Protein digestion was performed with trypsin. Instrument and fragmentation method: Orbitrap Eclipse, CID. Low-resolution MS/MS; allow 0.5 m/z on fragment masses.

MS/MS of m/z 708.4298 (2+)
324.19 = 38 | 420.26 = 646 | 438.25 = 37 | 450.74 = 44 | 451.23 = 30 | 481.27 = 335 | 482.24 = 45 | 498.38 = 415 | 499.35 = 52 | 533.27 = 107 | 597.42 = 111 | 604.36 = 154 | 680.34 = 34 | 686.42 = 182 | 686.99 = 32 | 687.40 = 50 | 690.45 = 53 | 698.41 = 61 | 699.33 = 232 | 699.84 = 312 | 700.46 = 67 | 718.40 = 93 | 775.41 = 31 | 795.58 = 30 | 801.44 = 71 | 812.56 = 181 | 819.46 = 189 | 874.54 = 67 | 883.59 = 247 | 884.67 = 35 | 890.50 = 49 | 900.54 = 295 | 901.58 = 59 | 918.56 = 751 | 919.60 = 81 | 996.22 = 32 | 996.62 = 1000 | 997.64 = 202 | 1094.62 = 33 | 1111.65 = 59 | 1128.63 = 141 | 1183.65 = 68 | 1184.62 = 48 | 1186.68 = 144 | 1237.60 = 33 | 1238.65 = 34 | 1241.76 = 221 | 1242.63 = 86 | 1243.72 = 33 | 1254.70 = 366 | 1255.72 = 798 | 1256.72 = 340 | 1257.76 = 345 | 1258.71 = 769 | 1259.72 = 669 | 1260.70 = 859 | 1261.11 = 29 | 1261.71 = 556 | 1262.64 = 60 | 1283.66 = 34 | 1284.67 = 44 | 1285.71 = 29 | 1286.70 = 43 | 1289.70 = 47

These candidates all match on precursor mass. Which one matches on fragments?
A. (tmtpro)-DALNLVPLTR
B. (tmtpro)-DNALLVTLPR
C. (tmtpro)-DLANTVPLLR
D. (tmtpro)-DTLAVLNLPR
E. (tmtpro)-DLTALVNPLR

C ((tmtpro)-DLANTVPLLR).

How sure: almost certain, 99%
Fragment matches:
* 420.26 = b1
* 498.38 = y4
* 499.35 = y4 iso1
* 533.27 = b2
* 597.42 = y5
* 604.36 = b3
* 690.45 = a4
* 698.41 = y6
* 699.84 = precursor-H2O²⁺
* 718.40 = b4
* 795.58 = y7-NH3
* 801.44 = b5-H2O
* 812.56 = y7
* 819.46 = b5
* 883.59 = y8
* 884.67 = y8 iso1
* 890.50 = a6
* 900.54 = b6-H2O
* 918.56 = b6
* 919.60 = b6 iso1
* 996.62 = y9
* 997.64 = y9 iso1
* 1111.65 = b8-NH3
* 1128.63 = b8
* 1241.76 = b9
* 1242.63 = b9 iso1